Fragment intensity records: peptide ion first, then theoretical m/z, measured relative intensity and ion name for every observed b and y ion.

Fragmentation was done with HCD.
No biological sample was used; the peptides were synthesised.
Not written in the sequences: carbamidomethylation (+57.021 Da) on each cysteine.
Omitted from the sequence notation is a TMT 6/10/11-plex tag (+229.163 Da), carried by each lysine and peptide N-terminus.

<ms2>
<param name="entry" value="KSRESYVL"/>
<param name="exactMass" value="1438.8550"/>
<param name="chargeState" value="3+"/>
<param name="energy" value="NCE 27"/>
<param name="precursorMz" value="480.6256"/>
<mz>132.102 231.170 294.218 394.234 523.822 605.353 654.887</mz>
<intensity>1.000 0.262 0.046 0.062 0.123 0.754 0.769</intensity>
<label>"y1" "y2" "b1 2+" "y3" "b5 2+" "b6 2+" "b7 2+"</label>
</ms2>

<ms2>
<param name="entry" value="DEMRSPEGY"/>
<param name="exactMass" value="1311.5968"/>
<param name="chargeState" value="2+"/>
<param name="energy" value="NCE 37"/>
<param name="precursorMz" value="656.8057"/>
<mz>182.081 239.103 345.197 368.145 381.194 424.710 465.198 473.237 474.240 537.758 552.230 566.269 605.280 708.331 761.381 839.372 968.414</mz>
<intensity>0.409 0.273 0.591 0.030 0.758 0.318 0.515 0.076 0.697 0.712 0.182 0.364 0.530 0.106 0.136 0.924 1.000</intensity>
<label>"y1" "y2" "b1" "y3" "b4 2+" "b5 2+" "y4" "b6 2+" "b2" "b7 2+" "y5" "b8 2+" "b3" "y6" "b4" "y7" "y8"</label>
</ms2>

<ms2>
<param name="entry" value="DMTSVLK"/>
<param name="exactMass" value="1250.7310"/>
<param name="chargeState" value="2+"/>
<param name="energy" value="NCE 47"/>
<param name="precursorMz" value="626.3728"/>
<mz>345.197 376.276 476.238 489.360 577.285 588.428 664.317 675.460 763.386 776.508 876.470 907.548</mz>
<intensity>1.000 0.520 0.320 0.330 0.320 0.090 0.540 0.080 0.190 0.050 0.040 0.030</intensity>
<label>"b1" "y1" "b2" "y2" "b3" "y3" "b4" "y4" "b5" "y5" "b6" "y6"</label>
</ms2>

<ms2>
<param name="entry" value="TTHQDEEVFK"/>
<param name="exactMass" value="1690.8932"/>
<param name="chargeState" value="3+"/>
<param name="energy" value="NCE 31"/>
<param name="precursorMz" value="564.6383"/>
<mz>285.166 349.195 376.276 406.709 432.266 471.230 523.344 535.751 569.324 585.285 622.413 751.455 880.498 995.525</mz>
<intensity>0.050 0.300 0.340 0.670 0.050 0.640 1.000 0.940 0.350 0.170 0.340 0.220 0.120 0.130</intensity>
<label>"b3 2+" "b4 2+" "y1" "b5 2+" "b2" "b6 2+" "y2" "b7 2+" "b3" "b8 2+" "y3" "y4" "y5" "y6"</label>
</ms2>

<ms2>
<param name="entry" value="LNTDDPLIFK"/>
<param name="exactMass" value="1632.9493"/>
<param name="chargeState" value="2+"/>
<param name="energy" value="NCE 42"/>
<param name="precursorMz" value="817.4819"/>
<mz>343.254 376.276 457.297 523.344 558.345 636.428 673.372 749.512 788.399 846.565 885.452 961.592 998.536 1076.619 1111.620 1258.688 1291.710</mz>
<intensity>0.710 0.790 0.380 0.800 0.120 0.290 0.440 0.050 1.000 0.490 0.100 0.050 0.160 0.020 0.050 0.010 0.010</intensity>
<label>"b1" "y1" "b2" "y2" "b3" "y3" "b4" "y4" "b5" "y5" "b6" "y6" "b7" "y7" "b8" "b9" "y9"</label>
</ms2>

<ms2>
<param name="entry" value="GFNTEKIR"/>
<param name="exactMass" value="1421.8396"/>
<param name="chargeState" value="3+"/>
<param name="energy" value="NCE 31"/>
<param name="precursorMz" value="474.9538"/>
<mz>175.119 287.192 288.203 323.234 387.755 434.260 438.279 495.301 548.303 568.329 568.835 624.871 649.351 778.393</mz>
<intensity>1.000 0.040 0.070 0.370 0.030 0.120 0.040 0.060 0.210 0.970 0.530 0.660 0.210 0.140</intensity>
<label>"y1" "b1" "y2" "y3 2+" "y4 2+" "b2" "y5 2+" "y6 2+" "b3" "b6 2+" "y7 2+" "b7 2+" "b4" "b5"</label>
</ms2>

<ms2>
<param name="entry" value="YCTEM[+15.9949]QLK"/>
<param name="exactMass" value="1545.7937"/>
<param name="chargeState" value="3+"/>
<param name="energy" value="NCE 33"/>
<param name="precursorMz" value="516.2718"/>
<mz>376.276 382.731 489.360 553.264 617.418 654.312 764.454 783.354 893.496 930.390</mz>
<intensity>1.000 0.170 0.730 0.430 0.460 0.190 0.170 0.360 0.020 0.030</intensity>
<label>"y1" "y4 2+" "y2" "b2" "y3" "b3" "y4" "b4" "y5" "b5"</label>
</ms2>

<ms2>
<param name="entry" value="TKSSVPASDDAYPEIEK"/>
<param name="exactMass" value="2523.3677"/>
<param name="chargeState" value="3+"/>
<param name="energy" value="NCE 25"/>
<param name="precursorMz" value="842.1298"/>
<mz>376.276 422.753 431.774 481.308 504.284 505.318 529.834 565.353 608.869 618.402 666.382 723.896 747.445 759.414 782.391 840.946 844.498 889.472 953.994 961.608 1007.561 1010.536 1075.057 1078.598 1193.625 1308.652 1395.684 1517.821 1563.774 1680.885</mz>
<intensity>0.050 0.310 0.010 0.140 0.080 0.070 0.010 0.040 0.030 0.070 0.110 0.230 0.040 0.430 0.080 1.000 0.760 0.020 0.060 0.100 0.070 0.040 0.030 0.070 0.040 0.010 0.010 0.030 0.040 0.080</intensity>
<label>"y1" "y5 2+" "b4 2+" "b5 2+" "y6 2+" "y2" "b6 2+" "b7 2+" "b8 2+" "y3" "b9 2+" "b10 2+" "y4" "b11 2+" "y12 2+" "b12 2+" "y5" "b13 2+" "b14 2+" "b5" "y6" "b15 2+" "b16 2+" "y7" "y8" "y9" "y10" "b11" "y12" "b12"</label>
</ms2>

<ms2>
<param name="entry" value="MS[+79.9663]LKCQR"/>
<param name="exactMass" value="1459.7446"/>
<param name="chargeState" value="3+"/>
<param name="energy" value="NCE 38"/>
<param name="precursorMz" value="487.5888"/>
<mz>175.119 303.178 361.211 410.737 463.208 467.279 499.779 528.209 579.794 643.824</mz>
<intensity>1.000 0.140 0.220 0.190 0.180 0.750 0.210 0.050 0.060 0.080</intensity>
<label>"y1" "y2" "b1" "y4 2+" "y3" "y5 2+" "b4 2+" "b2" "b5 2+" "b6 2+"</label>
</ms2>

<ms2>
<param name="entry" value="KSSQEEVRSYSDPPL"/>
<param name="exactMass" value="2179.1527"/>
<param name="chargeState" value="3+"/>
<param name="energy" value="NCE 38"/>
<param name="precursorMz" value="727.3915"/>
<mz>132.102 229.155 294.218 326.207 337.734 381.250 445.279 509.800 574.322 587.428 623.856 701.906 745.422 826.954 870.470 927.984 976.510 1018.593 1147.636</mz>
<intensity>0.022 1.000 0.087 0.696 0.043 0.065 0.109 0.174 0.370 0.087 0.130 0.065 0.022 0.022 0.043 0.631 0.022 0.022 0.022</intensity>
<label>"y1" "y2" "b1 2+" "y3" "b2 2+" "b3 2+" "b4 2+" "b5 2+" "b6 2+" "b1" "b7 2+" "b8 2+" "b9 2+" "b10 2+" "b11 2+" "b12 2+" "b13 2+" "b5" "b6"</label>
</ms2>

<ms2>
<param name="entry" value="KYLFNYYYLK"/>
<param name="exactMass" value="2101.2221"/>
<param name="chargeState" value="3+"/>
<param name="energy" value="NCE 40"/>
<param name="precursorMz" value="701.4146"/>
<mz>294.218 375.749 376.276 432.291 489.360 505.826 562.847 587.428 644.379 652.423 725.910 750.491 807.442 815.486 863.576 978.550 1010.644 1092.593 1124.687 1239.661 1287.750 1352.745 1450.813 1515.808</mz>
<intensity>0.190 0.440 0.600 0.540 0.520 0.400 1.000 0.180 0.330 0.540 0.130 0.120 0.030 0.310 0.120 0.100 0.070 0.070 0.200 0.040 0.050 0.010 0.020 0.010</intensity>
<label>"b1 2+" "b2 2+" "y1" "b3 2+" "y2" "b4 2+" "b5 2+" "b1" "b6 2+" "y3" "b7 2+" "b2" "b8 2+" "y4" "b3" "y5" "b4" "y6" "b5" "y7" "b6" "y8" "b7" "y9"</label>
</ms2>

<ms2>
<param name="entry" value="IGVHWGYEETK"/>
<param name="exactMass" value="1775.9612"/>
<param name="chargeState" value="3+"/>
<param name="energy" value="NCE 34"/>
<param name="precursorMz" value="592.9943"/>
<mz>318.705 343.254 376.276 400.276 411.745 440.256 449.740 477.323 499.344 521.787 571.290 586.309 606.366 636.403 639.819 650.830 735.409 879.504 898.472 955.493 1141.573</mz>
<intensity>0.570 0.130 0.370 0.180 0.220 0.830 0.010 0.520 0.900 0.130 0.040 0.210 0.540 1.000 0.030 0.080 0.460 0.030 0.190 0.430 0.050</intensity>
<label>"b4 2+" "b1" "y1" "b2" "b5 2+" "b6 2+" "y5 2+" "y2" "b3" "b7 2+" "y7 2+" "b8 2+" "y3" "b4" "y8 2+" "b9 2+" "y4" "b6" "y5" "y6" "y7"</label>
</ms2>

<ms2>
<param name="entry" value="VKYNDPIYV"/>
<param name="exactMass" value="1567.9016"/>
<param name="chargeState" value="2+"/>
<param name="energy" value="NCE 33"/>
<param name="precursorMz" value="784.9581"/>
<mz>281.150 329.239 482.305 491.286 539.818 588.345 644.887 726.419 963.603 1078.630 1288.767</mz>
<intensity>0.060 0.020 0.030 0.020 1.000 0.200 0.370 0.130 0.020 0.070 0.020</intensity>
<label>"y2" "b1" "b4 2+" "y4" "b5 2+" "b6 2+" "b7 2+" "b8 2+" "b4" "b5" "b7"</label>
</ms2>

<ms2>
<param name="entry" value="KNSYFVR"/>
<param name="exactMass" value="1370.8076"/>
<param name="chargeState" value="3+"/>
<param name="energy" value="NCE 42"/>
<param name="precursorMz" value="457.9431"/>
<mz>175.119 274.187 294.218 351.239 394.755 421.256 476.287 549.821 584.319 671.351 785.394</mz>
<intensity>1.000 0.070 0.030 0.120 0.580 0.110 0.420 0.160 0.080 0.070 0.110</intensity>
<label>"y1" "y2" "b1 2+" "b2 2+" "b3 2+" "y3" "b4 2+" "b5 2+" "y4" "y5" "y6"</label>
</ms2>